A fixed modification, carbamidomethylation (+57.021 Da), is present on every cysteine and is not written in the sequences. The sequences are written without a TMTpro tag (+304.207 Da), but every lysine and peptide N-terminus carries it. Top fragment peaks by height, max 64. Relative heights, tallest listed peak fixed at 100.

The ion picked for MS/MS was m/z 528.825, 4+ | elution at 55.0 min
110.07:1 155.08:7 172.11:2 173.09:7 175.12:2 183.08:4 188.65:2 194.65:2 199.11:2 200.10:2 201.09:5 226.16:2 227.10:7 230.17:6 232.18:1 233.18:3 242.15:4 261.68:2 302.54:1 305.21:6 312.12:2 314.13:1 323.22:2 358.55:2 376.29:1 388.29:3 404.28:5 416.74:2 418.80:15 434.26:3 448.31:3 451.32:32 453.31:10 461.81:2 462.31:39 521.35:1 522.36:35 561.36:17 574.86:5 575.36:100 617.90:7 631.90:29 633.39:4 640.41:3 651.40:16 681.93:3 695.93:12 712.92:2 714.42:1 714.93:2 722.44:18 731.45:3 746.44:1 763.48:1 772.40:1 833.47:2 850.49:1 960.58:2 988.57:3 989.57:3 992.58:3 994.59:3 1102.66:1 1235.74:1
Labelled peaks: 172.11 is internal QA-CO | 173.09 is internal AE-CO | 183.08 is internal AE-H2O | 199.11 is internal PE-CO | 200.10 is internal QA | 201.09 is internal AE | 226.16 is y1(2+) | 227.10 is internal PE | 242.15 is internal LQ | 261.68 is y2(2+) | 305.21 is whole tag | 314.13 is internal SPE | 376.29 is a1 | 404.28 is b1 | 416.74 is y5-H2O(2+) | 418.80 is b2(2+) | 451.32 is y1 | 453.31 is b3-H2O(2+) | 462.31 is b3(2+) | 522.36 is y2 | 575.36 is b5(2+) | 631.90 is b6(2+) | 633.39 is y3-H2O | 651.40 is y3 | 695.93 is b7(2+) | 722.44 is y4 | 731.45 is b8(2+) | 746.44 is internal KSPE | 833.47 is y5-NH3 | 850.49 is y5
Best match: VKSPELQAEAK
Conf.: 99%
Other possibilities: -
Elemental formula: C76[13C]21H165N17[15N]6O27 | Calculated mass: 2111.2772 Da | Explained intensity: 78% | Organism: Homo sapiens | Observed mass: 2111.271 Da

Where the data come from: The sample originates from Homo sapiens. Digestion protease: trypsin. MS/MS on Orbitrap Exploris 480, fragmentation by HCD.